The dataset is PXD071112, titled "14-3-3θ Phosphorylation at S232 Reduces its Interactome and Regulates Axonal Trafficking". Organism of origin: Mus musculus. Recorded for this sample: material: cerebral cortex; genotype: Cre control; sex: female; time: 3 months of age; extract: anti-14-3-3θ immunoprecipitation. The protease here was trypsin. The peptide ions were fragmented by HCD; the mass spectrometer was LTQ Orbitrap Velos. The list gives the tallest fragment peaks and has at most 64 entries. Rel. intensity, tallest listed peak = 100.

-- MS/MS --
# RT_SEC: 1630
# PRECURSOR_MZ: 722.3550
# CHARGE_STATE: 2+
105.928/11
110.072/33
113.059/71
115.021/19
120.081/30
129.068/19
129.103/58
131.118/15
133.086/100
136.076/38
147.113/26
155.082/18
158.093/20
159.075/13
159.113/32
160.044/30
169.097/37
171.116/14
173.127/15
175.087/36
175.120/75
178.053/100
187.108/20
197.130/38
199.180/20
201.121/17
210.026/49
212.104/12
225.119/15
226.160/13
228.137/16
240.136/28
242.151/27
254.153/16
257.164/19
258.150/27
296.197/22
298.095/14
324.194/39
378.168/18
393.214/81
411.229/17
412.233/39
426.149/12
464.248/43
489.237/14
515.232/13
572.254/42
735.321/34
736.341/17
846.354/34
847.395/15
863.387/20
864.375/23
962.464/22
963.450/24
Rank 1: [Gln->pyro-Glu]-QIVSAVQYC[Carbamidomethyl]HQK
Chance of being right: 99%
Modifications: cyclisation to pyroglutamate on the N-terminus and carbamidomethylation on C9 | Chemical formula: C63H98N18O19S | Calculated mass: 1442.6976 Da | Explained intensity: 39% | Cleavages seen: 9 of 11 | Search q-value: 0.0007 | Observed mass: 1442.695 Da | Residues whose order the peaks leave open: Q1-I2, H10-Q11
Assigned peaks: imm H at 110.072; y1-H2O at 129.103; imm Y at 136.076; y1 at 147.113; a2 at 197.130; b2 at 225.119; y2-H2O at 257.164; y2-NH3 at 258.150; a3 at 296.197; b3 at 324.194; b4-H2O at 393.214; b4 at 411.229; y3 at 412.233; b5-H2O at 464.248; y4 at 572.254; y5 at 735.321; y6-NH3 at 846.354; y6 at 863.387; y7 at 962.464